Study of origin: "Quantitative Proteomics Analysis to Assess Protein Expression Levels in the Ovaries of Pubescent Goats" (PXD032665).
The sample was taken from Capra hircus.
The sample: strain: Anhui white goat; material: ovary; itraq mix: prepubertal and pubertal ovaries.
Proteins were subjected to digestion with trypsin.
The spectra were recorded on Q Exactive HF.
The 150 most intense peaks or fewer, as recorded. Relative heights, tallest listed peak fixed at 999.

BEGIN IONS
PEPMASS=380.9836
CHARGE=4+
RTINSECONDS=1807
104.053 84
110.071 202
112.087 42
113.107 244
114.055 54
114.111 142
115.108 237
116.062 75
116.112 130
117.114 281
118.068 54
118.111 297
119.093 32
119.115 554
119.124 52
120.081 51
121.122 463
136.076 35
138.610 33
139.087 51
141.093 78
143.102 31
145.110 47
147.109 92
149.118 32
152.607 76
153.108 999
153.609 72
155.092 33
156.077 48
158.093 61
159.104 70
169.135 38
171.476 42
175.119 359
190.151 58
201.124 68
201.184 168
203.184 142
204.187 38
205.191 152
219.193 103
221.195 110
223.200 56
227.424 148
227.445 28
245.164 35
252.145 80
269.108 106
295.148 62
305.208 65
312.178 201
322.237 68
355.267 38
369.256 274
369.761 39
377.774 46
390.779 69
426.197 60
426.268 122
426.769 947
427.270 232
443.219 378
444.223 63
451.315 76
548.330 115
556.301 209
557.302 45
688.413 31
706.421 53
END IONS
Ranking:
  (itraq8)-K(itraq8)DILMHR (0.99)
PTMs: an iTRAQ 8-plex tag on the N-terminus and an iTRAQ 8-plex tag on K1
Molecular formula: C53[13C]14H117N19[15N]2O16S
Calculated mass: 1519.9118 Da
Precursor error: -4.3 ppm
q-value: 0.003
Source protein: Cytosolic non-specific dipeptidase (CNDP2, A0A8C2XXH2)
Location: 302-308
Taxon: Capra hircus
Peak labels: 175.119 y1, 312.178 y2, 443.219 y3, 556.301 y4, 369.256 b1(2+), 426.769 b2(2+), 158.093 y1-17, 295.148 y2-17, 426.197 y3-17, 269.108 internal MH, 104.053 imm M, 110.071 imm H, 112.087 imm R-17, 113.107 reporter, 114.111 reporter, 115.108 reporter, 116.112 reporter, 117.114 reporter, 118.111 reporter, 119.115 reporter, 121.122 reporter, 369.761 b1(2+) iso1, 427.270 b2(2+) iso1, 444.223 y3 iso1, 557.302 y4 iso1